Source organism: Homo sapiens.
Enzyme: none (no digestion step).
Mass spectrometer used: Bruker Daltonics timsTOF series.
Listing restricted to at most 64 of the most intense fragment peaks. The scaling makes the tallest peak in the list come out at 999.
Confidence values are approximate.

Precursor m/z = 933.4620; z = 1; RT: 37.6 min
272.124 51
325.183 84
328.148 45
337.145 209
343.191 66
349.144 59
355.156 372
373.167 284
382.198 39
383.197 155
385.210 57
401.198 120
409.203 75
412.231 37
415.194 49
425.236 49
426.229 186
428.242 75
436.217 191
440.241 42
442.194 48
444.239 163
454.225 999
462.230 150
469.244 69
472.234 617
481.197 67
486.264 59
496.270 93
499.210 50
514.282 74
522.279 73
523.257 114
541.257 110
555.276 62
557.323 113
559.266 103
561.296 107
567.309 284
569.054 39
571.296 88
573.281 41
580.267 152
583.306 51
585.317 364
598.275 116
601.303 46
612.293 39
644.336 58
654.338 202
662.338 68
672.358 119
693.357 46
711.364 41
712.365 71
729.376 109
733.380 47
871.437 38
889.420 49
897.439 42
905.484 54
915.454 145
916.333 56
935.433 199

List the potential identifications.
EAATVISGW
Conf.: high, 99%

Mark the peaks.
349.144 y_3
462.230 y_4
561.296 y_5
662.338 y_6
733.380 y_7
272.124 b_3
373.167 b_4
472.234 b_5
585.317 b_6
672.358 b_7
729.376 b_8
644.336 y_6-H2O
355.156 b_4-H2O
454.225 b_5-H2O
567.309 b_6-H2O
654.338 b_7-H2O
711.364 b_8-H2O
444.239 a_5
557.323 a_6
915.454 prec-H2O
343.191 int(AATV)

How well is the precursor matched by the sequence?
Calculation gives m/z 933.4676, hence an error of -6.0 ppm.